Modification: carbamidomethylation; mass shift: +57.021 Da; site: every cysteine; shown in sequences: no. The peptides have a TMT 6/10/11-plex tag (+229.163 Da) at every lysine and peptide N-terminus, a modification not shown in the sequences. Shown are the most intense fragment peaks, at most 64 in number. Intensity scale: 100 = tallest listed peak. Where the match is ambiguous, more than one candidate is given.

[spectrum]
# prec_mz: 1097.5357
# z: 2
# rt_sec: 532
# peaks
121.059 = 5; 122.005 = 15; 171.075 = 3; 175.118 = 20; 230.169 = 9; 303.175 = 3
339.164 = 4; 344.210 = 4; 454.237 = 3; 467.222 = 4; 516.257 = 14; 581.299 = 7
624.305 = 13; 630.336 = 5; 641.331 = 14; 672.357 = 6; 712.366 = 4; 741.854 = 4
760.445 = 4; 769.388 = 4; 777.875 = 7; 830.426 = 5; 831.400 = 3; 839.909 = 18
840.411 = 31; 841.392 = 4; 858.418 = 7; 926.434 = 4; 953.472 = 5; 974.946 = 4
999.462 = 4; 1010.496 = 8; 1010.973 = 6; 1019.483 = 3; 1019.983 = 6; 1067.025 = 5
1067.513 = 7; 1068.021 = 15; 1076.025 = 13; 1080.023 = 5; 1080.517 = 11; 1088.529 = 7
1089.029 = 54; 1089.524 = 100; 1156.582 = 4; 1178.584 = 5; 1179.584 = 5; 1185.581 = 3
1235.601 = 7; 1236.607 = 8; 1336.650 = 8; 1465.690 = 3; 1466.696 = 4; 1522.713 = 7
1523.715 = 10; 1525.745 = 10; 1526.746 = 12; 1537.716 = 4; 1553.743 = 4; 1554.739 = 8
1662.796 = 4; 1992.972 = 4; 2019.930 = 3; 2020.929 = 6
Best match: NGDRGETGPAGPSGAP[Oxidation]GPAGAR (70%)
Precursor neutral mass: 2193.057 Da
Annotation: {"171.075": "internal P[Oxidation]G", "175.118": "y1+", "230.169": "whole tag", "303.175": "y3+", "339.164": "internal AP[Oxidation]GP", "344.210": "b1+", "454.237": "y5-NH3+", "467.222": "internal PAGPSG", "516.257": "b3+", "624.305": "y7-NH3+", "641.331": "y7+", "672.357": "b4+", "712.366": "y8+", "741.854": "b14++", "769.388": "y9+", "830.426": "a6+", "831.400": "y19-NH3++", "839.909": "y19++", "840.411": "b6-H2O+", "841.392": "b6-NH3+", "858.418": "b6+", "953.472": "y11+", "999.462": "b8-NH3+", "1010.496": "y12+", "1088.529": "parent-H2O++", "1089.029": "parent-NH3++", "1089.524": "parent-NH3++ 13C", "1178.584": "y14+", "1179.584": "y14+ 13C", "1235.601": "y15+", "1236.607": "y15+ 13C", "1336.650": "y16+", "1465.690": "y17+", "1466.696": "y17+ 13C", "1522.713": "y18+", "1523.715": "y18+ 13C", "1525.745": "a15+", "1526.746": "a15+ 13C", "1553.743": "b15+", "1554.739": "b15+ 13C"}

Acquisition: The proteins were cleaved with trypsin. Fragmentation type: HCD.